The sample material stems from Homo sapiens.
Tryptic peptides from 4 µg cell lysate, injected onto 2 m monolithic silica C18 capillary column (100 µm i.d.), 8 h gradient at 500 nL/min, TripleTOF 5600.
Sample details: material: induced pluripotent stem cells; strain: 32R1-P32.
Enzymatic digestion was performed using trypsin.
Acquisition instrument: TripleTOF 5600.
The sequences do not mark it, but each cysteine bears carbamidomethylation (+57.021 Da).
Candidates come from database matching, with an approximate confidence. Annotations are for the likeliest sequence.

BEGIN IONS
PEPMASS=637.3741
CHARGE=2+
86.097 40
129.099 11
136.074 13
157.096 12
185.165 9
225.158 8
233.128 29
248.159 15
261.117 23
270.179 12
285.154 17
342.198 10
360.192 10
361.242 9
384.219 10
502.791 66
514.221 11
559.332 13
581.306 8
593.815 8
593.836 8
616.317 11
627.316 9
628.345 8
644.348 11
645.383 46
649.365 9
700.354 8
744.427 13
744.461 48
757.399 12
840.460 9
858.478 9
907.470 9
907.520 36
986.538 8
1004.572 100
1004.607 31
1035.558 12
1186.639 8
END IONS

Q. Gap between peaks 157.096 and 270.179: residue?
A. Observed difference: 113.083. Matching residue: leucine or isoleucine (L/I). Residue mass: 113.084.

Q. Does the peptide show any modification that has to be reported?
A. None.

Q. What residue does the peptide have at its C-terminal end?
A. The residue is lysine (K).

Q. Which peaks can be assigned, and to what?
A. 248.159 (y(2) +TK) | 361.242 (y(3) +I) | 645.383 (y(6) +GNL) | 744.461 (y(7) +V) | 907.520 (y(8) +Y) | 1004.572 (y(9) +P) | 502.791 (y(9)(2+)) | 559.332 (y(10)(2+) +L) | 157.096 (b(2) +GV) | 270.179 (b(3) +L) | 129.099 (a(2)) | 285.154 (internal GNL) | 360.192 (internal PYV) | 86.097 (imm(L/I)) | 136.074 (imm(Y))

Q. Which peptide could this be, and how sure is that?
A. GVLPYVGNLITK [99%]

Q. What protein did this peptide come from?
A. E3 ubiquitin-protein ligase UBR4 (UBR4, Q5T4S7), residues 4204 to 4215.

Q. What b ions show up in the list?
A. b2 and b3.

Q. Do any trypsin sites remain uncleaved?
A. Zero.

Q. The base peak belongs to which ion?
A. What appears at m/z 1004.572 is y(9), namely the last 9 residues (PYVGNLITK), charge 1+.